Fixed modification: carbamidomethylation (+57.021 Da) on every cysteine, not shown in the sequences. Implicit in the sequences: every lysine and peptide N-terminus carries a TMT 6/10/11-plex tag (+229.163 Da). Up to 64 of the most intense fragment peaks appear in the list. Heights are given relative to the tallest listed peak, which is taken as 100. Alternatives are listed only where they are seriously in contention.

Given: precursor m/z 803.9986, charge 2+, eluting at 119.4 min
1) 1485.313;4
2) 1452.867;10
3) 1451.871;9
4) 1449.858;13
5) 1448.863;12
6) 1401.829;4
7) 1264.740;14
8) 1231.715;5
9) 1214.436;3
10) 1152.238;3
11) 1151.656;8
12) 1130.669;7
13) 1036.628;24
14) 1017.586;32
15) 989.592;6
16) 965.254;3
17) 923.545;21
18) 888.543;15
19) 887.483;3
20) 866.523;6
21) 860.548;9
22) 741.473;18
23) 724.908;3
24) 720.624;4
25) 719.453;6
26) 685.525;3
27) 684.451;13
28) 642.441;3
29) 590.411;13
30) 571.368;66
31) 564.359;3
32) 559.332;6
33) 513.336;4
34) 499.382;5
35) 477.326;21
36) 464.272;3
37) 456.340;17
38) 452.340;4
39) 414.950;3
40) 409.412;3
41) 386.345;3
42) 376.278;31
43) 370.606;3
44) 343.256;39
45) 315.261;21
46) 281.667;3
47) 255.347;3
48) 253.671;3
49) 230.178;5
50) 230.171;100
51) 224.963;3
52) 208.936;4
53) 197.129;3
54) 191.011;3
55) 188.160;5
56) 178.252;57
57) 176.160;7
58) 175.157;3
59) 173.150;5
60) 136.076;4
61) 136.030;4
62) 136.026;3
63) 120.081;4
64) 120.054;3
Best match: LLDLGFEITK (50%); else LLDLGFELTK (50%)
The sequence fits with Ile and with Leu.
Marked peaks (first sequence): 120.081 -> imm(F), 230.171 -> whole tag, 315.261 -> a(1), 343.256 -> b(1), 376.278 -> y(1), 456.340 -> b(2), 477.326 -> y(2), 571.368 -> b(3), 590.411 -> y(3), 684.451 -> b(4), 719.453 -> y(4), 741.473 -> b(5), 860.548 -> a(6), 866.523 -> y(5), 888.543 -> b(6), 923.545 -> y(6), 989.592 -> a(7), 1017.586 -> b(7), 1036.628 -> y(7), 1130.669 -> b(8), 1151.656 -> y(8), 1231.715 -> b(9), 1264.740 -> y(9)

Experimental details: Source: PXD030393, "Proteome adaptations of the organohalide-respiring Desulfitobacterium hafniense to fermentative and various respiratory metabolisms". This sample is of Desulfitobacterium hafniense DCB-2 origin. Protease: trypsin. Fragmentation by HCD; spectra measured on Orbitrap Fusion Lumos.